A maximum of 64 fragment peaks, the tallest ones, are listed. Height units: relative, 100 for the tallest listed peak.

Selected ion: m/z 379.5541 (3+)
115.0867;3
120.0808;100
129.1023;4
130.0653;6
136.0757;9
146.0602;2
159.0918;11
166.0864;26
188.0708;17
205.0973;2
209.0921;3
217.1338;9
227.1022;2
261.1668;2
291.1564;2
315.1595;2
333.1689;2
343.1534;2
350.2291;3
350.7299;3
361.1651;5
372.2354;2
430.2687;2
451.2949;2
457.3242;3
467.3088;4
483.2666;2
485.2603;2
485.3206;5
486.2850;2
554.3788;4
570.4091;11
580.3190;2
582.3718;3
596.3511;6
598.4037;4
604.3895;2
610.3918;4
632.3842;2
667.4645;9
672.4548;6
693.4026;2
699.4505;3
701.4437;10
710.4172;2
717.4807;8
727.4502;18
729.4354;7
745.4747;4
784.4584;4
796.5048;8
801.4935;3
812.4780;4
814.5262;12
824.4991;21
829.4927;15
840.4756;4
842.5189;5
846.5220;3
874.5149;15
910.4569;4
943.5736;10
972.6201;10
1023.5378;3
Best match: RSKLIEPFF, low, 60%; else KVRTLEFPF, very low, 35%
More than one sequence is compatible with the scan.
Observed mass: 1135.640 Da
Identified fragments for the first candidate:
y1 +F: 166.0864
b3 +RSK: 372.2354
b4 +L: 485.3206
b5 +I: 598.4037
b6 +E: 727.4502
b7 +P: 824.4991
b8²⁺ +F: 486.2850
b4-H2O: 467.3088
b6-NH3: 710.4172
a4: 457.3242
a5: 570.4091
a6: 699.4505
a7: 796.5048
F immonium: 120.0808

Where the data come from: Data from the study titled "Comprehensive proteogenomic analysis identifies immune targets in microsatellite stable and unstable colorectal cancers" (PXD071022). Organism(s): Homo sapiens. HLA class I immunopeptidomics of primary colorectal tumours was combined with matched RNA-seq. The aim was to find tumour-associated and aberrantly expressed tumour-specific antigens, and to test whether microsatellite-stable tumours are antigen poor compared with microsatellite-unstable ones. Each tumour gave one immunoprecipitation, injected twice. Sample conditions: material: primary tumor tissue (colon); clinical group: colorectal adenocarcinoma; extract: HLA class I peptides (W6/32 immunoprecipitation). The analysis was done without digesting the sample with a protease. Recorded on Orbitrap Ascend.